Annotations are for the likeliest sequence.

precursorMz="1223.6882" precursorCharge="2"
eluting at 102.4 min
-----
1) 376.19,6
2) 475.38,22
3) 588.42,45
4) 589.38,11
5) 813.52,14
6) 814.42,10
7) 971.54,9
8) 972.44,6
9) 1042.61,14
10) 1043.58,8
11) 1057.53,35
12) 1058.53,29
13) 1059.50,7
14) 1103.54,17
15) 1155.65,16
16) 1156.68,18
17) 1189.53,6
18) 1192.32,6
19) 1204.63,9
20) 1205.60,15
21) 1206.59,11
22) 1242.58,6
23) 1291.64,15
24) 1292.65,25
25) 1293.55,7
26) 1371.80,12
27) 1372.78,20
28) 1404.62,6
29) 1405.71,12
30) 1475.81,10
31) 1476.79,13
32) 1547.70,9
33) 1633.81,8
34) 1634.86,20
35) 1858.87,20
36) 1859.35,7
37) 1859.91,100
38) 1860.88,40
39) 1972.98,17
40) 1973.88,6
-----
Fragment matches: 1057.53: y(9)+, 1204.63: y(10)+ +F, 1291.64: y(11)+ +S, 1404.62: y(12)+ +L, 1475.81: y(13)+ +A, 1633.81: y(15)+ +SA, 1858.87: y(17)+ +PQ, 376.19: b(1)+ +[TMTpro]-A, 475.38: b(2)+ +V, 588.42: b(3)+ +L, 971.54: b(7)+, 1042.61: b(8)+ +A, 1155.65: b(9)+ +L, 1242.58: b(10)+ +S, 1371.80: b(11)-H2O+, 1372.78: b(11)-NH3+, 813.52: b(5)+ or y(7)+, 589.38: b(3)+ isotope, 972.44: b(7)+ isotope, 1043.58: b(8)+ isotope, 1058.53: y(9)+ isotope
Possible identities:
1) [TMTpro]-AVLPQSAALSFPFPVEDVVR (prob. 99%)
Mods: a TMTpro tag on the N-terminus
Chemical formula: C108[13C]7H181N25[15N]2O31
Monoisotopic mass: 2445.3592 Da
Explained intensity: 48%
Protein match: Heme ABC transporter, ATPase component HmuV (KY5_2272, A0A291Q674)
Location: 104-123
Organism: Streptomyces formicae
Precursor neutral mass: 2445.362 Da

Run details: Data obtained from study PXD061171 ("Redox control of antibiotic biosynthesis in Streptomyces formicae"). Material from Streptomyces formicae was analysed. Sample conditions: material: whole-cell biomass; medium: SFM agar; time: 5 days growth. Protease used: trypsin. The measurements used Orbitrap Eclipse as the mass spectrometer and CID for fragmentation. Low-resolution MS/MS; allow 0.5 m/z on fragment masses.